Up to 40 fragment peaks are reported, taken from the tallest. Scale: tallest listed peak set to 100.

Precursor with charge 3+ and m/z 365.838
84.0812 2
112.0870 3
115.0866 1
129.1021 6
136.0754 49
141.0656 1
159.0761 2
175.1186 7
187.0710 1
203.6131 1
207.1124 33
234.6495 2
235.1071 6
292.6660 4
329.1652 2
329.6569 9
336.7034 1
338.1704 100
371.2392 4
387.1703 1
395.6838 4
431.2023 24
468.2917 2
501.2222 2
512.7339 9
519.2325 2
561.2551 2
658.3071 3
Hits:
1) AYADPC[Carbamidomethyl]SRR - 99%
Modifications: carbamidomethylation on C6
Monoisotopic mass: 1094.4927 Da
From protein: G patch domain-containing protein 4 (GPATCH4, Q5T3I0)
Location: 328-336
Order not fixed by the main ion series: P5-R8
Matched peaks: 112.0870 Imm-R-NH3 | 136.0754 Imm-Y | 159.0761 int(AD-CO) | 175.1186 y1 | 187.0710 int(AD) | 207.1124 a2 | 235.1071 b2 | 329.1652 y5-H2O²⁺ | 329.6569 y5-NH3²⁺ | 338.1704 y5²⁺ | 387.1703 y6-NH3²⁺ | 395.6838 y6²⁺ | 431.2023 y7²⁺ | 501.2222 int(PC[Carbamidomethyl]SR) | 512.7339 y8²⁺ | 561.2551 y4-NH3 | 658.3071 y5-NH3

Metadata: Organism of origin: Homo sapiens. Recorded for this sample: strain: HEK293T; material: cells. The digest was prepared with trypsin. Fragmented by HCD.